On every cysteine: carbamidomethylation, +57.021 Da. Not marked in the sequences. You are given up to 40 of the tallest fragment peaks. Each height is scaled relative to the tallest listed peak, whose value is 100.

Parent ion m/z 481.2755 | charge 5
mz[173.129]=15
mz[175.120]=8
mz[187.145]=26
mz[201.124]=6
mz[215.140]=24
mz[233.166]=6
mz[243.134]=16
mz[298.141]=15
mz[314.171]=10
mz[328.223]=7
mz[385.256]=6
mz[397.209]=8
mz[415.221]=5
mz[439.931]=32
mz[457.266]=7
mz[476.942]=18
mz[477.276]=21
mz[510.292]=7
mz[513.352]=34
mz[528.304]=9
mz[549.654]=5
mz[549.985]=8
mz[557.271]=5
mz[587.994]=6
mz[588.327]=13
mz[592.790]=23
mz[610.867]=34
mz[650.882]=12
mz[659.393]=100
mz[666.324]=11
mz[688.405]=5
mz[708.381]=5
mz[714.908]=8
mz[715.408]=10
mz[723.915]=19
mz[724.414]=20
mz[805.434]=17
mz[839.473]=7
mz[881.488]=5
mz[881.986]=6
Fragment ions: 175.120 -> y1 | 385.256 -> y3 | 513.352 -> y4 | 839.473 -> y7 | 610.867 -> y10++ | 659.393 -> y11++ | 439.931 -> y11+++ | 723.915 -> y12++ | 549.654 -> y14+++ | 881.488 -> y15++ | 587.994 -> y15+++ | 215.140 -> b2 | 328.223 -> b3 | 457.266 -> b4 | 528.304 -> b5 | 724.414 -> y6-H2O | 650.882 -> y11-NH3++ | 714.908 -> y12-H2O++ | 715.408 -> y12-NH3++ | 510.292 -> b5-H2O | 187.145 -> a2 | 173.129 -> internal-SI-CO | 201.124 -> internal-SI | 243.134 -> internal-LE | 314.171 -> internal-LEA | 708.381 -> internal-PKRPND | 549.985 -> y14+++ iso1 | 588.327 -> y15+++ iso1 | 881.986 -> y15++ iso1
Best match: TLLEAIDSIEPPKRPNDKPLR [0.99]
Modifications: none | Elemental formula: C106H180N30O33 | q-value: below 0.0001

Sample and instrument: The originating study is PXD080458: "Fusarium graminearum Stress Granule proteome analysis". The sample is from Fusarium graminearum. Sample conditions: extract: stress granule-enriched fraction. Digestion enzyme: trypsin. MS used: Q Exactive.